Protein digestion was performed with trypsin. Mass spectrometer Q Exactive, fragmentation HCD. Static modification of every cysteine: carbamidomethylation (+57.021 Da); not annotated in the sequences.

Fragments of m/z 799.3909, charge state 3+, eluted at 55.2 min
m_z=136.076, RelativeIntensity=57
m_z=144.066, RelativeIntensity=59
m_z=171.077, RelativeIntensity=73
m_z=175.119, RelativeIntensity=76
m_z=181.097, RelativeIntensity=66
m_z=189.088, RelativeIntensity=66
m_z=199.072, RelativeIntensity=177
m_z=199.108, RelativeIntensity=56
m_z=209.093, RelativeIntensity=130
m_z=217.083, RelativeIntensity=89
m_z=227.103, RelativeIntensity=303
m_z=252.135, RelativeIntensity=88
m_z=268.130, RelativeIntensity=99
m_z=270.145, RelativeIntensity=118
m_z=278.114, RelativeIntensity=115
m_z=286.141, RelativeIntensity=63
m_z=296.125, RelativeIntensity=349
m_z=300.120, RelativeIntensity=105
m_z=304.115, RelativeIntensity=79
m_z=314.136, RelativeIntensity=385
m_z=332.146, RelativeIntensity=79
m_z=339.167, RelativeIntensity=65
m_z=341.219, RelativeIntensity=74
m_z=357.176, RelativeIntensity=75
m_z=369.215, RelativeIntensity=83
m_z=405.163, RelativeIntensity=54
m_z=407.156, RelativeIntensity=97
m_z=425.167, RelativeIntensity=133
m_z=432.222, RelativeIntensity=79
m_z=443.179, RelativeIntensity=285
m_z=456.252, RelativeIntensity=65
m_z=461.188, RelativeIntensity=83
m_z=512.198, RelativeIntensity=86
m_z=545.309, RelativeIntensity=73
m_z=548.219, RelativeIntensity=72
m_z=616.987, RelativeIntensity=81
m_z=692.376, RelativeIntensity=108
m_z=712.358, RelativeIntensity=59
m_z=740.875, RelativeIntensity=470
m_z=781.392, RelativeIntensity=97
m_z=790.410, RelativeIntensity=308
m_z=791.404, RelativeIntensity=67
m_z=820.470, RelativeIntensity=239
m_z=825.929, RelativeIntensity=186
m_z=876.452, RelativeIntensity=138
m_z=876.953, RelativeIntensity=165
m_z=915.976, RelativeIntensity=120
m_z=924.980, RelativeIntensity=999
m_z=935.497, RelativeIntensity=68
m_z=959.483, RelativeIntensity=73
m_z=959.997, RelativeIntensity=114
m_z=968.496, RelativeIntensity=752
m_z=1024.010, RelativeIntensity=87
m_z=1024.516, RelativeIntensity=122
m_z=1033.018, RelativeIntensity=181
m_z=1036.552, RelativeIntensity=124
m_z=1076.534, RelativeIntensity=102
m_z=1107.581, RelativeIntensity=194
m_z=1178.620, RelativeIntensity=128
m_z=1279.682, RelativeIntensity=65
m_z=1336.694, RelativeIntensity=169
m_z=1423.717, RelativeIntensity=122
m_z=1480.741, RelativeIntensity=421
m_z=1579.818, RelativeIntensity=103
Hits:
1) [Acetyl]-TTSESPTAVGSGTAATDKFLQER - 0.99
Calculated monoisotopic mass: 2395.1503 Da; Intensity explained: 83%; Bonds covered: 20 of 22; Order not shown by the fragments: G12-T13, Q21-E22
Fragment assignments:
y1: 175.119
y3: 432.222
y4: 545.309
y5: 692.376
y6: 820.470
y7: 935.497
y8: 1036.552
y9: 1107.581
y10: 1178.620
y12: 1336.694
y13: 1423.717
y13 2+: 712.358
y14: 1480.741
y14 2+: 740.875
y15: 1579.818
y15 2+: 790.410
y16 2+: 825.929
y17 2+: 876.452
y18 2+: 924.980
y19 2+: 968.496
y20 2+: 1033.018
y21 2+: 1076.534
b1: 144.066
b3: 332.146
b4: 461.188
b5: 548.219
y18-H2O 2+: 915.976
y19-H2O 2+: 959.483
y20-H2O 2+: 1024.010
b2-H2O: 227.103
b3-H2O: 314.136
b4-H2O: 443.179
internal TS-H2O: 171.077
internal PT-H2O: 181.097
internal TS: 189.088
internal SE-H2O: 199.072
internal PT: 199.108
internal SE: 217.083
internal PTA-H2O: 252.135
internal SPT-H2O: 268.130
internal PTA: 270.145
internal SPT: 286.141
internal SES: 304.115
internal SPTA: 357.176
internal PTAV: 369.215
internal TSES: 405.163
y17 2+ M+1: 876.953
y20-H2O 2+ M+1: 1024.516